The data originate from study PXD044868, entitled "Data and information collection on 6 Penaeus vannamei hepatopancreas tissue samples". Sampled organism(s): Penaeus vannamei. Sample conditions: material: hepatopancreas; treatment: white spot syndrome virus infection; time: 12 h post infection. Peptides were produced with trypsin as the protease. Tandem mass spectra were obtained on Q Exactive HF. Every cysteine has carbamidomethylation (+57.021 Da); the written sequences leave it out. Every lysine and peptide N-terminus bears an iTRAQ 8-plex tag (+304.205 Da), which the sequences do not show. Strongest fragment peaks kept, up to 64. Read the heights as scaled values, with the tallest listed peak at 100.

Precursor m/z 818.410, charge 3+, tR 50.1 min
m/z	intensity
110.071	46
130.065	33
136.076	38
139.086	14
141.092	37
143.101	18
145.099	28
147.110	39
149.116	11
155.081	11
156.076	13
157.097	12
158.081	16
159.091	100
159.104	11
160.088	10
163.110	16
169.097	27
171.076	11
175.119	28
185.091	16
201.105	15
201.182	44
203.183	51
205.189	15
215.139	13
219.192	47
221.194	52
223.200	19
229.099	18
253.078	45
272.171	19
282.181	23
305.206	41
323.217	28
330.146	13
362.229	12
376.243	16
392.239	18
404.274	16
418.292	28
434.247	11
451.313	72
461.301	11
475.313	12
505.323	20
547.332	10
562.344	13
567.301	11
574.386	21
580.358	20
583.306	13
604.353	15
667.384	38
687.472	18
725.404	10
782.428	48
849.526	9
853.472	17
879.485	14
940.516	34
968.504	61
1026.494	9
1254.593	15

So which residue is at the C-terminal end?
That is lysine (K).

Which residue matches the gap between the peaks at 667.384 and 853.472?
For a gap of 186.088, the match is tryptophan (W), with residue mass 186.079.

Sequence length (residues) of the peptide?
16 residues in total.

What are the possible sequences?
SLYGGWPMTSTDWSEK [98%]

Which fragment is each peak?
| m/z | ion |
|---|---|
| 136.08 | Imm-Y |
| 159.09 | Imm-W |
| 330.15 | internal PMT |
| 392.24 | b1 |
| 451.31 | y1 |
| 505.32 | b2 |
| 562.34 | y2-H2O |
| 580.36 | y2 |
| 667.38 | y3 |
| 725.40 | b4 |
| 782.43 | b5 |
| 853.47 | y4 |
| 968.50 | b6 |

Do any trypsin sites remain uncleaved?
The peptide contains none.